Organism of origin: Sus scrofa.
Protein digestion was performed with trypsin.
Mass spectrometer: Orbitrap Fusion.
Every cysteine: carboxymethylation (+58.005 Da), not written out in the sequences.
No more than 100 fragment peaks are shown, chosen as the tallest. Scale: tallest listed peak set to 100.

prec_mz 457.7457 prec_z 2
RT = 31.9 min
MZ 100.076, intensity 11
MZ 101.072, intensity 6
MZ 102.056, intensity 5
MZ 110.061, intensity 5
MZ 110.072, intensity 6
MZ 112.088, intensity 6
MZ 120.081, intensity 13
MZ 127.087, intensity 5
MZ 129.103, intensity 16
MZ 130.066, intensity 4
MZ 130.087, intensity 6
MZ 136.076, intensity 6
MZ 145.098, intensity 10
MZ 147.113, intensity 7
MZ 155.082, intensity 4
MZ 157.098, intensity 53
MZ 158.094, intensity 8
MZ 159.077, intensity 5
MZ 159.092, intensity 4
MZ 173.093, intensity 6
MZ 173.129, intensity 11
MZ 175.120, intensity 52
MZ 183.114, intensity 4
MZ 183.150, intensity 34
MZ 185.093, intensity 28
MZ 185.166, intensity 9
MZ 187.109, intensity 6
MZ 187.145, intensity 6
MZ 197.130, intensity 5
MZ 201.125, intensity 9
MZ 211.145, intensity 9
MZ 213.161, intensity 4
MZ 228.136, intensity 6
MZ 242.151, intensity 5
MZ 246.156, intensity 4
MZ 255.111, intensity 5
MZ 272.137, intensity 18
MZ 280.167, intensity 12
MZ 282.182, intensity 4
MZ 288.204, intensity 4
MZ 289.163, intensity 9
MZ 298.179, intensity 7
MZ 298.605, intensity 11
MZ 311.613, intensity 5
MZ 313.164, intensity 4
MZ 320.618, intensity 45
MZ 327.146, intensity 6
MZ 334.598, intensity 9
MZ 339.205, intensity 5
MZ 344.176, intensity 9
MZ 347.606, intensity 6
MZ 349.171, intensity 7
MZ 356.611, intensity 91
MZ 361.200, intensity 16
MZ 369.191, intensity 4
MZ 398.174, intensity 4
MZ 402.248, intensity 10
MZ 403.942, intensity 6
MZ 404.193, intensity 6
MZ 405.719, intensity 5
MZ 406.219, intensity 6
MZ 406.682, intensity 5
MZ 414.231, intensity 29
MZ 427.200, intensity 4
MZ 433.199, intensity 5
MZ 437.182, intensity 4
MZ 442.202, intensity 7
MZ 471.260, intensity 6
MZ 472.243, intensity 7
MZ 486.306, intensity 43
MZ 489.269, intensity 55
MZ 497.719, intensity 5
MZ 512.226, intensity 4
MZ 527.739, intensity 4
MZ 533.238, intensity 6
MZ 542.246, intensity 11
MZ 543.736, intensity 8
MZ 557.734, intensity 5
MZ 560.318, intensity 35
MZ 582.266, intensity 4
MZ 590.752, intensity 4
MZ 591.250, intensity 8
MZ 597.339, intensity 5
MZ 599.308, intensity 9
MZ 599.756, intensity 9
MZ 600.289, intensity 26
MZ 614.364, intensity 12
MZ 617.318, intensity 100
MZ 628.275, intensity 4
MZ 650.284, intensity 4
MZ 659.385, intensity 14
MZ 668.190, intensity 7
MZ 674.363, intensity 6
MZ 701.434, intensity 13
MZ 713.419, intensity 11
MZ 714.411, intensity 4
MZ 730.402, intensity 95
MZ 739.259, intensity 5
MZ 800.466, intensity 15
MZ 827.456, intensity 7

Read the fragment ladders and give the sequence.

With a charge of 2+, the precursor at m/z 457.7457 amounts to 913.477 Da as a neutral molecule.

y series read C-terminus first; origin at water plus a proton (19.018):
y1 175.120: +156.102 = R
y2 361.200: +186.080 = W
y4 617.318: +256.118 = tentatively Q + Q
y5 730.402: +113.084 = L/I
y6 827.456: +97.054 = P
The whole peptide (MH+) lies 87.03 above the last y ion, matching S

b fragments, read from the N-terminus, starting with one proton (1.007):
b2 185.093: +184.086 = possibly P + S
b3 298.179: +113.086 = L/I

From these steps alone: SPL[256.118]WR. L is written for L/I.

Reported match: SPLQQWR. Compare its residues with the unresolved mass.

256.118 Da is QQ, whose residues add up to 256.117.
Whole peptide: calculated 913.477 Da, measured 913.477.

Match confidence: very likely
Matched peaks: Q immonium at 101.072; R-NH3 immonium at 112.088; a2 at 157.098; y1-NH3 at 158.094; W immonium at 159.092; y1 at 175.120; b2 at 185.093; b3-H2O at 280.167; b3 at 298.179; internal PLQ at 339.205; y2-NH3 at 344.176; y2 at 361.200; y6-NH3(2+) at 405.719; y6(2+) at 414.231; y4-H2O at 599.308; y4-NH3 at 600.289; y4 at 617.318; y5 at 730.402; y6 at 827.456